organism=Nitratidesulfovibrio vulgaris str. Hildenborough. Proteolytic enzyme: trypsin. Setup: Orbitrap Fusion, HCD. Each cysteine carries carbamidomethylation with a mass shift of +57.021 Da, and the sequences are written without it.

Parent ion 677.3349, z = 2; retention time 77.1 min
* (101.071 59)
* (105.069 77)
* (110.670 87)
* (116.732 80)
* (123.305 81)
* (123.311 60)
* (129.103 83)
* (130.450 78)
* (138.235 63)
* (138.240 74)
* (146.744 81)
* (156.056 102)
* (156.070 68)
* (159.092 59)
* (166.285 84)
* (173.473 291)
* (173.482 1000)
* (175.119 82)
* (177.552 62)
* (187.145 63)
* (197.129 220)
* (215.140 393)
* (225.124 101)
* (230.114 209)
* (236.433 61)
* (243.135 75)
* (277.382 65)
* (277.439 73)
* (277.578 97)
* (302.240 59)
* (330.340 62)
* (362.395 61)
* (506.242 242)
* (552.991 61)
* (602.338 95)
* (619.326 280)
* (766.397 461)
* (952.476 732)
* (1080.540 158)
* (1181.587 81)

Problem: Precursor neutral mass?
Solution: It comes to 1352.655 Da, via (m/z − 1.00728) × 2.

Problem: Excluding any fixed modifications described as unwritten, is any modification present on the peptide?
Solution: Negative.

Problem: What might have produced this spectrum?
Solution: ATTQWFIAMER (0.99)

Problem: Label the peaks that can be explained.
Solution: {"101.071": "Imm-Q", "159.092": "Imm-W", "175.119": "y1", "506.242": "y4", "619.326": "y5", "766.397": "y6", "952.476": "y7", "1080.540": "y8", "1181.587": "y9"}